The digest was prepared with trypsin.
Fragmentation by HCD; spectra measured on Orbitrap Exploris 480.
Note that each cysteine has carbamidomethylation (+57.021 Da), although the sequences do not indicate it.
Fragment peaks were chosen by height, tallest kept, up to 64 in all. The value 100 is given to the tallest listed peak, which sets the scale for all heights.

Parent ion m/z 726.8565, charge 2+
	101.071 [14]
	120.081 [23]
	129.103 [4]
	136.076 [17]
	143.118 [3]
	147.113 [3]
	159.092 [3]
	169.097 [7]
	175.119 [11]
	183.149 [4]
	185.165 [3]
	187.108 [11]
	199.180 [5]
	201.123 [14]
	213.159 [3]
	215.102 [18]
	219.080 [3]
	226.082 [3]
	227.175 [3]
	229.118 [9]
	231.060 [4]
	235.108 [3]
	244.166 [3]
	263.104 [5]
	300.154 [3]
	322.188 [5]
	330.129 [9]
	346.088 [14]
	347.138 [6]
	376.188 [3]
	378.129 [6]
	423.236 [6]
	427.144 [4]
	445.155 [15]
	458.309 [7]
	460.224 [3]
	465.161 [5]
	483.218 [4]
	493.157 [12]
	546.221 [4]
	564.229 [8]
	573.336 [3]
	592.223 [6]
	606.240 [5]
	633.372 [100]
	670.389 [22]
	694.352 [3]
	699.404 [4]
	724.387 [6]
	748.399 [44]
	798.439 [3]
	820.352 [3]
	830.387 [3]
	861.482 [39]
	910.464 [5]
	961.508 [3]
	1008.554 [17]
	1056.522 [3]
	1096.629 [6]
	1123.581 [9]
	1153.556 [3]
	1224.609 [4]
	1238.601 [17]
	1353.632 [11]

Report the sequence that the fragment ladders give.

The precursor appears at m/z 726.8565 with charge 2+; its neutral mass is 1451.698 Da.

y ladder, starting at 19.018 for water plus a proton, read from the C-terminus:
y1 175.119: +156.101 = R
y2 322.188: +147.069 = F
y3 423.236: +101.048 = T
y5 633.372: +210.136 = perhaps L/I + P (order unknown)
y6 748.399: +115.027 = D
y7 861.482: +113.083 = L/I
y8 1008.554: +147.072 = F
y9 1123.581: +115.027 = D
y10 1238.601: +115.020 = D
y11 1353.632: +115.031 = D
Gap between the last y ion and the whole peptide (MH+): 99.07 = V

b ladder as read from the N-terminus, with a proton (1.007) as the base:
b2 215.102: +214.095 = perhaps D + V (order unknown)
b3 330.129: +115.027 = D
b4 445.155: +115.026 = D
b5 592.223: +147.068 = F

These steps get as far as VDDDFLD{210.136}TFR, leaving the gaps open. L is written for L/I.

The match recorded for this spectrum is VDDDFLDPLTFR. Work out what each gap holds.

Gap 210.136 -> PL (210.137)
Total: 1451.693 Da calculated, 1451.698 Da from the precursor.

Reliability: almost certain
Assigned peaks:
633.372: y5
748.399: y6
861.482: y7
120.081: immonium F
215.102: b2
1008.554: y8
1238.601: y10
445.155: b4
346.088: int. DDD
493.157: int. DDDF
187.108: a2
1353.632: y11
175.119: y1
1123.581: y9
330.129: b3
564.229: a5
423.236: y3
592.223: b5
378.129: int. DDF
263.104: int. DF
322.188: y2
231.060: int. DD
427.144: b4-18
376.188: int. DFL
235.108: int. DF-28
Probably mixed in: DLADQWAEYLTK [z=2] - y1 147.113, b2 229.118, b3 300.154, y6 724.387, y7 910.464, y9 1153.556